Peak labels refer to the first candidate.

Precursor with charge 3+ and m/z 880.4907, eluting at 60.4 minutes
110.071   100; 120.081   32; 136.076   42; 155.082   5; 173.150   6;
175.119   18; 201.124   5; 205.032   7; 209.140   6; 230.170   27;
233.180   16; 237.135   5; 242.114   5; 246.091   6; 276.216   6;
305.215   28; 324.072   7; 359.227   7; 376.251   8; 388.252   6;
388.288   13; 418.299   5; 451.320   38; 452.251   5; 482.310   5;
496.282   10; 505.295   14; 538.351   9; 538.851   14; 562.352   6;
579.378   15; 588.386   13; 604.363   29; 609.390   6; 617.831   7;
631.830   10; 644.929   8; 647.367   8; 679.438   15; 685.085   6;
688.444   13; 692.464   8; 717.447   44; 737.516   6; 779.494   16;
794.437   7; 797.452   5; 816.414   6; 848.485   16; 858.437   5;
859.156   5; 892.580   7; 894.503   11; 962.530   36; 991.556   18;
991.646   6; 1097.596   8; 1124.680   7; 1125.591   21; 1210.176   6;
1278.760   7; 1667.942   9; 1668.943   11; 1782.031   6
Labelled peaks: 451.320 is y1 +K[+304.2071], 579.378 is y2 +Q, 692.464 is y3 +L, 779.494 is y4 +S, 892.580 is y5 +L, 991.646 is y6 +V, 1278.760 is y9 +GET, 376.251 is b1 +[+304.2071]-A, 505.295 is b2 +E, 604.363 is b3 +V, 717.447 is b4 +I, 848.485 is b5 +M, 962.530 is b6 +N, 1125.591 is b7 +Y, 631.830 is b8^2 +H, 562.352 is y2-NH3, 1097.596 is a7, 201.124 is internal TV, 209.140 is internal HV-CO, 237.135 is internal HV, 246.091 is internal MN, 110.071 is imm H, 136.076 is imm Y, 305.215 is cleaved tag
Candidate peptides:
* [+304.2071]-AEVIMNYHVGETVLSLQK[+304.2071] (secure)
Theoretical neutral mass: 2638.4650 Da | Backbone bonds with an ion: 15 of 17 | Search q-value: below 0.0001 | Neutral mass: 2638.450 Da

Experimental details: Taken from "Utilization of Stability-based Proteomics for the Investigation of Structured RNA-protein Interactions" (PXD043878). Sample: Homo sapiens. Sample details: strain: LNCaP; material: nuclear lysate. Proteins were cut into peptides with trypsin. Spectra from Orbitrap Exploris 480, fragmentation method HCD.